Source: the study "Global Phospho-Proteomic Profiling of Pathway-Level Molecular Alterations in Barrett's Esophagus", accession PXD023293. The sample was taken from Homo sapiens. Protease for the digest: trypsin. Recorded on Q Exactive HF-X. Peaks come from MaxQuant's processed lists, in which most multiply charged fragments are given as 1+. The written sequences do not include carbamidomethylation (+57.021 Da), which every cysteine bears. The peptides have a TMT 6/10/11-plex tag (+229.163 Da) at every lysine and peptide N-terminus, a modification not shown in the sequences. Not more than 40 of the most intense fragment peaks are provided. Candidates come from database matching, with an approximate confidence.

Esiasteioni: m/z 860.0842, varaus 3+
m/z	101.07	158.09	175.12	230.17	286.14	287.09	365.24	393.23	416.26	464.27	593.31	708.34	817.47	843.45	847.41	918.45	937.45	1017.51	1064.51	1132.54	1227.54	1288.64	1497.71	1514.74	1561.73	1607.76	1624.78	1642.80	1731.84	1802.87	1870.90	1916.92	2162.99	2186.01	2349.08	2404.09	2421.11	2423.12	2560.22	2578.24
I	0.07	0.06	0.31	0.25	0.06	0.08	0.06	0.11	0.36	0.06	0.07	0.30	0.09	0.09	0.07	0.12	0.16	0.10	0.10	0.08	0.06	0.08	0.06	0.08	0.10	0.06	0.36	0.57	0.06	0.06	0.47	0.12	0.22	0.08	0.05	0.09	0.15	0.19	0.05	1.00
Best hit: YAEDLDQPERDVAANMDQIR, firm
Formula: C105[13C]4H173N30[15N]O39S; Error: -0.9 ppm; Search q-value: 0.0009; Protein match: SAM and SH3 domain-containing protein 1 (SASH1, O94885); Protein's organism: Homo sapiens
Peak annotations:
  101.07 imm(Q)
  158.09 y1-NH3+
  175.12 y1+
  230.17 whole tag
  286.14 int(DVA)
  365.24 a1+
  393.23 b1+
  416.26 y3+
  464.27 b2+
  593.31 b3+
  708.34 b4+
  847.41 y7+
  918.45 y8+
  1017.51 y9+
  1064.51 b7+
  1132.54 y10+
  1288.64 y11+
  1497.71 y13-NH3+
  1514.74 y13+
  1561.73 b11+
  1624.78 y14-H2O+
  1642.80 y14+
  1731.84 b13+
  1802.87 b14+
  1870.90 y16+
  1916.92 b15+
  2162.99 b17+
  2186.01 y19+
  2578.24 prec+